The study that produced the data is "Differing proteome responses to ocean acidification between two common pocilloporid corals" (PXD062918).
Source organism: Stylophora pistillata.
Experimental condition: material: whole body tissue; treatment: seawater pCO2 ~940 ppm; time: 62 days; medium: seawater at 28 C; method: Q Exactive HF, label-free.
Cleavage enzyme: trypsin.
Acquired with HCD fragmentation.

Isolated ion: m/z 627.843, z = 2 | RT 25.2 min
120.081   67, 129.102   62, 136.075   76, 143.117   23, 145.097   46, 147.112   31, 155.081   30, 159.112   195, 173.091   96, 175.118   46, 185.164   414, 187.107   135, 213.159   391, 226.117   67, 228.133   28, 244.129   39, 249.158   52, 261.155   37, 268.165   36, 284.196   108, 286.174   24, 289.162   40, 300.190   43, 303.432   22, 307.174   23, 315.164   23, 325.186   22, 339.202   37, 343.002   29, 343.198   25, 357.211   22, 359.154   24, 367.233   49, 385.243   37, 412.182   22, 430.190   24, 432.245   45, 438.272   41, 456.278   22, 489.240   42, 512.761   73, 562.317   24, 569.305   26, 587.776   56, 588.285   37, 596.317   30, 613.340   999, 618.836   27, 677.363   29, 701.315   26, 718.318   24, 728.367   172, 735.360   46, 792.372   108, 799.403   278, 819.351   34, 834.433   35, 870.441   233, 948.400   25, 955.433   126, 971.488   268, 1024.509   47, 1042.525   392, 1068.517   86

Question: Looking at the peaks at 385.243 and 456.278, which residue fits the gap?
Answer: Observed difference: 71.035. Matching residue: alanine (A). Residue mass: 71.037.

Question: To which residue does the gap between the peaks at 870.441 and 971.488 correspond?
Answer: With a residue mass of 101.048, threonine (T) matches the gap of 101.047.

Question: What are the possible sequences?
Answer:
* VLATAADPNLGGR (almost certain)

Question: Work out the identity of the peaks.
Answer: internal AT-CO at 145.097; internal AT-H2O at 155.081; internal AT at 173.091; y1 at 175.118; a2 at 185.164; b2 at 213.159; internal ATA-H2O at 226.117; internal NL at 228.133; internal ATA at 244.129; internal LAT-H2O at 268.165; b3 at 284.196; internal LAT at 286.174; y3 at 289.162; y6++ at 307.174; internal ATAA at 315.164; internal PNL at 325.186; internal LATA at 357.211; internal TAAD at 359.154; b4-H2O at 367.233; b4 at 385.243; b5-H2O at 438.272; b5 at 456.278; y11-H2O++ at 512.761; y12-H2O++ at 569.305; y6-NH3 at 596.317; y6 at 613.340; p-H2O++ at 618.836; y7 at 728.367; y8 at 799.403; y9 at 870.441; y10 at 971.488; y11-H2O at 1024.509; y11 at 1042.525